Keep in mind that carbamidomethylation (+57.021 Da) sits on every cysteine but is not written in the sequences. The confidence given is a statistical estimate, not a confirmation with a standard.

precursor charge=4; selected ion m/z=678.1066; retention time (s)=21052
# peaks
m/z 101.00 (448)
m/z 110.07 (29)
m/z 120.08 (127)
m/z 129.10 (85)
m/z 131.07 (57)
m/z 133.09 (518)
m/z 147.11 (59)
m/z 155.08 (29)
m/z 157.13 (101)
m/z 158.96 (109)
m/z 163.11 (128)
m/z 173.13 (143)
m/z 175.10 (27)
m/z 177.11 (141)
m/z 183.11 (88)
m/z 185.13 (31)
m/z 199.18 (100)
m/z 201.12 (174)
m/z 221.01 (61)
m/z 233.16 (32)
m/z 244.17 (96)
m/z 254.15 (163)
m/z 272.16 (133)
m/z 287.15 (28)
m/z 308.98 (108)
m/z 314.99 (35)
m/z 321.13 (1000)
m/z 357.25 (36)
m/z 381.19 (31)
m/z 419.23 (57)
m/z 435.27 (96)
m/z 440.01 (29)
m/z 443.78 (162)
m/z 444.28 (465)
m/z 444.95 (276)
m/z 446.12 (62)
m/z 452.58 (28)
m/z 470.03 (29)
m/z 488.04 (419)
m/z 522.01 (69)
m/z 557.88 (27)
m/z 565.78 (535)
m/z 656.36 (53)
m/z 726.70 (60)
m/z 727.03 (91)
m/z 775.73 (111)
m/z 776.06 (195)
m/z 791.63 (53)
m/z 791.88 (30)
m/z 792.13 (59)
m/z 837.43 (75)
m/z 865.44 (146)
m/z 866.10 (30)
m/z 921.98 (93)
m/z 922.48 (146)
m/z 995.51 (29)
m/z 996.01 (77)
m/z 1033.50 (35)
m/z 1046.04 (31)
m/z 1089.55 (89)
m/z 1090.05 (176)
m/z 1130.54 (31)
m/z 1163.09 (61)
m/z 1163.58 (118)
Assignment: ISAIFSTFIGEHYVHVNATYVNVK 0.90
Modifications: none
Error: +0.4 ppm
Explained intensity: 31%
Protein's organism: Homo sapiens
Order not shown by the fragments: I1-S2, G10-V23
Peak identities: 776.06 y20^3+ 13C | 1090.05 y19^2+ 13C | 201.12 b2 | 254.15 b3-H2O | 865.44 y15^2+ | 922.48 y16^2+ 13C | 173.13 a2 | 272.16 b3 | 120.08 imm(F) | 1163.58 y20^2+ 13C | 775.73 y20^3+ | 244.17 a3 | 921.98 y16^2+ | 727.03 y19^3+ 13C | 1089.55 y19^2+ | 183.11 b2-H2O | 129.10 y1-H2O | 1163.09 y20^2+ | 726.70 y19^3+ | 147.11 y1 | 419.23 internal SAIF | 1046.04 y18^2+ | 995.51 y17^2+ | 110.07 imm(H)

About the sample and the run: Organism: Homo sapiens. Recorded for this sample: extract: multidrug inhibitor bead kinase enrichment; method: 2 m monolithic silica-C18 column, Q Exactive. Protein digestion was performed with trypsin. Peptide fragmentation: HCD.